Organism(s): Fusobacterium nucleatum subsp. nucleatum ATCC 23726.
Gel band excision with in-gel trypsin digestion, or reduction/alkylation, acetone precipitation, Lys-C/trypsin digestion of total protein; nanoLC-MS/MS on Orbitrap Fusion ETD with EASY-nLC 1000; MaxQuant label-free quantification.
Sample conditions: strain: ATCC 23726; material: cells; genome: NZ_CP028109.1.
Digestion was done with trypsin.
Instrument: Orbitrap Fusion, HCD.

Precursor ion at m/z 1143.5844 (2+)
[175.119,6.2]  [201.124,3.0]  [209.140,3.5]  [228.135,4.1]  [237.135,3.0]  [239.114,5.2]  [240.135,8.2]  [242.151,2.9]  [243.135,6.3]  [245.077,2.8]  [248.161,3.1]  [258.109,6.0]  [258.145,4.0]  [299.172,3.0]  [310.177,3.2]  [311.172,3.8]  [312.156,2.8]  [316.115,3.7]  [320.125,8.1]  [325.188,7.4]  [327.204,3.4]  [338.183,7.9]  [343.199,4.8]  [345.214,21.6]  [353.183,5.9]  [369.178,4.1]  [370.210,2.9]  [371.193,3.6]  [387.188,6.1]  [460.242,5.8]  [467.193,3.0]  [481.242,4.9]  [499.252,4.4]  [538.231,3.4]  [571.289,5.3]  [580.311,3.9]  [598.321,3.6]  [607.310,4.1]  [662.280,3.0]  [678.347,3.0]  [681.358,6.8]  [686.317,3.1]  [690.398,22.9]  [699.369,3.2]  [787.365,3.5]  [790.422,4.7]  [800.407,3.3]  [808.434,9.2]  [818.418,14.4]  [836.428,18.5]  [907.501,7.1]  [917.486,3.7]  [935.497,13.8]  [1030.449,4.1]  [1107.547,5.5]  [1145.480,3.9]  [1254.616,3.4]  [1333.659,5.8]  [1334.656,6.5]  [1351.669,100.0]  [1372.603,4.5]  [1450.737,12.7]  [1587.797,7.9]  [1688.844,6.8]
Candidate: EAGIQVTHVPFGGSTDMISALR (99%)
Molecular formula: C99H160N28O32S; Precursor mass error: +3.0 ppm; Explained intensity: 70%; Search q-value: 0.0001; From protein: Recombinase RecA (HMPREF0397_1072, D5RCY7); Protein's organism: Fusobacterium nucleatum; Neutral mass: 2285.154 Da; Order not fixed by the main ion series: E1-G3, G12-D16, M17-L21
Peak assignments:
y1: 175.119
VT internal: 201.124
HV-CO internal: 209.140
QV internal: 228.135
HV internal: 237.135
TH internal: 239.114
IQ internal: 242.151
b3: 258.109
GIQ internal: 299.172
VTH internal: 338.183
a4: 343.199
b4-H2O: 353.183
AGIQ internal: 370.210
b4: 371.193
b5-H2O: 481.242
b5: 499.252
b6-H2O: 580.311
b6: 598.321
b7-H2O: 681.358
y6: 690.398
b7: 699.369
a8: 808.434
b8-H2O: 818.418
b8: 836.428
a9: 907.501
b9-H2O: 917.486
b9: 935.497
y11: 1107.547
y12: 1254.616
y13-H2O: 1333.659
y13-NH3: 1334.656
y13: 1351.669
y14: 1450.737
y15: 1587.797
y16: 1688.844